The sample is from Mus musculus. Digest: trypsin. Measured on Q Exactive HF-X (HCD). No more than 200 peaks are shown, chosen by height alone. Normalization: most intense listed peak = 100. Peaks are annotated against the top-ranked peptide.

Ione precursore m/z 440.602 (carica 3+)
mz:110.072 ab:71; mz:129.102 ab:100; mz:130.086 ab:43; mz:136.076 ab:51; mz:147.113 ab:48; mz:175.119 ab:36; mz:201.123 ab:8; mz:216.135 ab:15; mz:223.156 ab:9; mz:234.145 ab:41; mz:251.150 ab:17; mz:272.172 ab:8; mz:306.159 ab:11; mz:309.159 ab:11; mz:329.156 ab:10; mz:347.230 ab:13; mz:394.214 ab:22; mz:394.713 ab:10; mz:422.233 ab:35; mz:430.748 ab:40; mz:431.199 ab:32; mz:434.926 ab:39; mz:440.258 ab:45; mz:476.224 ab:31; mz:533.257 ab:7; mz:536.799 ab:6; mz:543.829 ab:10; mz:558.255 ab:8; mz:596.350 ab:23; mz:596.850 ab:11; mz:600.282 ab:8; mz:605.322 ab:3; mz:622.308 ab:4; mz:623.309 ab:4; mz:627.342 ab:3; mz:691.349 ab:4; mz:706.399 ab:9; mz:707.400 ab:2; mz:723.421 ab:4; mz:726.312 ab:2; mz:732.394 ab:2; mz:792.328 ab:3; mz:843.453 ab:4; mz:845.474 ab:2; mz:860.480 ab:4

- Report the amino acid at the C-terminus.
  Lysine (K).

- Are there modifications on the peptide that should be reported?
  No, none.

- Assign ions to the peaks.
  imm H at 110.072; y1-H2O at 129.102; y1-NH3 at 130.086; y1 at 147.113; int(LS) at 201.123; y2-H2O at 216.135; int(LH-CO) at 223.156; y2 at 234.145; int(LH) at 251.150; y3 at 347.230; b7-NH3²⁺ at 422.233; b7²⁺ at 430.748; parent-NH3³⁺ at 434.926; b9²⁺ at 543.829; y10²⁺ at 596.350; y10²⁺ 13C at 596.850; b6-NH3 at 706.399; b6-NH3 13C at 707.400; b6 at 723.421; b7-NH3 at 843.453; b7 at 860.480

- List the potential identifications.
  KNRPNLHILSK (almost certain)